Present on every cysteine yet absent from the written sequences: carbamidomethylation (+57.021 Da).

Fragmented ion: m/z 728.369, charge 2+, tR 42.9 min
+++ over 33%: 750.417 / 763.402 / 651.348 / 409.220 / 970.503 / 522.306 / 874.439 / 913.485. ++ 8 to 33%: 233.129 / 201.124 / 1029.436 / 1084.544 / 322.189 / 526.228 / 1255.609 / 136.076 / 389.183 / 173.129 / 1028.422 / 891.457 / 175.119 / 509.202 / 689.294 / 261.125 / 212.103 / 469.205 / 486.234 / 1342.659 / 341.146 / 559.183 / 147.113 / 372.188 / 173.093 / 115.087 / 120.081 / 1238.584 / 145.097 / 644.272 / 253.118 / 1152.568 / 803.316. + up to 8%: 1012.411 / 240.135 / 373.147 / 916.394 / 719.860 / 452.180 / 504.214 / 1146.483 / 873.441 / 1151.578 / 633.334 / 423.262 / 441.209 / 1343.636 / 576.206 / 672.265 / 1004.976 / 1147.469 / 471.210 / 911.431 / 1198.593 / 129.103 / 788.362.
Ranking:
* ISGNNGYVELSFR - firm
Modifications: none
Formula: C64H98N18O21
Monoisotopic mass: 1454.7154 Da
Matched intensity: 57%
Backbone bonds with an ion: 11 of 12
Peaks accounted for: 175.119: y1 +R, 322.189: y2 +F, 409.220: y3 +S, 522.306: y4 +L, 651.348: y5 +E, 750.417: y6 +V, 913.485: y7 +Y, 970.503: y8 +G, 1084.544: y9 +N, 1198.593: y10 +N, 1255.609: y11 +G, 201.124: b2 +IS, 372.188: b4 +GN, 486.234: b5 +N, 633.334: y5-H2O, 1238.584: y11-NH3, 240.135: b3-H2O, 469.205: b5-NH3, 526.228: b6-NH3, 689.294: b7-NH3, 788.362: b8-NH3, 173.129: a2, 719.860: p-NH3 2+, 373.147: SGNN internal, 120.081: imm. F, 136.076: imm. Y

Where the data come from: Sample: Homo sapiens. Method used for fragmentation: HCD.